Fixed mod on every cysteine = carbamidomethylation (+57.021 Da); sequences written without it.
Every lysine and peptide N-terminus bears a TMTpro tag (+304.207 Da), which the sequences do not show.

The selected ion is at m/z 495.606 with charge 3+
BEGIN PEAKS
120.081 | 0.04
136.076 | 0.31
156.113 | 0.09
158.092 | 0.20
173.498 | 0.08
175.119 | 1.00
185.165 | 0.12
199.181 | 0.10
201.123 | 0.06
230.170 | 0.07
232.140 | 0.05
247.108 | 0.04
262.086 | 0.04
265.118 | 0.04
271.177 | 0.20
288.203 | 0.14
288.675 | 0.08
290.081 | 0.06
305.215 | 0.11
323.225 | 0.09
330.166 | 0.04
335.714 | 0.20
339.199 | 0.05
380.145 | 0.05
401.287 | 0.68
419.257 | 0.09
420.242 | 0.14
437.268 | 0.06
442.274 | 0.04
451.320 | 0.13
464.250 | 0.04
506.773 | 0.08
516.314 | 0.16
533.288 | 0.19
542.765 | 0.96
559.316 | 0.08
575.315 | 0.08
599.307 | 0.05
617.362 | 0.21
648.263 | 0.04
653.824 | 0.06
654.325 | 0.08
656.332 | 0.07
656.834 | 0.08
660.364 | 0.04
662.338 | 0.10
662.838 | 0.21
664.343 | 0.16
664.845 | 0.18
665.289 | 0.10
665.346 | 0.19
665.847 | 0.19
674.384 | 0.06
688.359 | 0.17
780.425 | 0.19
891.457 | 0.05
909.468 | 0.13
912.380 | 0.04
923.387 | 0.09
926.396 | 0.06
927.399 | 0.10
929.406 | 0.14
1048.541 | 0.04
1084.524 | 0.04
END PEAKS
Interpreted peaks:
- 175.119: y_1
- 288.203: y_2
- 401.287: y_3
- 516.314: y_4
- 617.362: y_5
- 780.425: y_6
- 909.468: y_7
- 533.288: y_8^2
- 420.242: b_1
- 288.675: b_2^2
- 1084.524: b_6
- 542.765: b_6^2
- 599.307: b_7^2
- 158.092: y_1-NH3
- 271.177: y_2-NH3
- 891.457: y_7-H2O
- 1048.541: y_8-NH3
- 559.316: b_2-NH3
- 688.359: b_3-NH3
- 247.108: internal YT-H2O
- 265.118: internal YT
- 330.166: internal TDI
- 380.145: internal YTD
- 136.076: Imm-Y
- 305.215: tag ion
Likeliest peptide: DREYTDIIR (high)
Monoisotopic mass: 1483.7955 Da; Share of listed intensity explained: 60%; Cleavages seen: 8 of 8

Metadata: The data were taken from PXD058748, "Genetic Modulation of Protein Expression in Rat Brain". The sample originates from Rattus norvegicus. Conditions of this sample: material: whole brain. Digestion protease: trypsin. The fragmentation method was HCD, and the measurements were made on Orbitrap Fusion.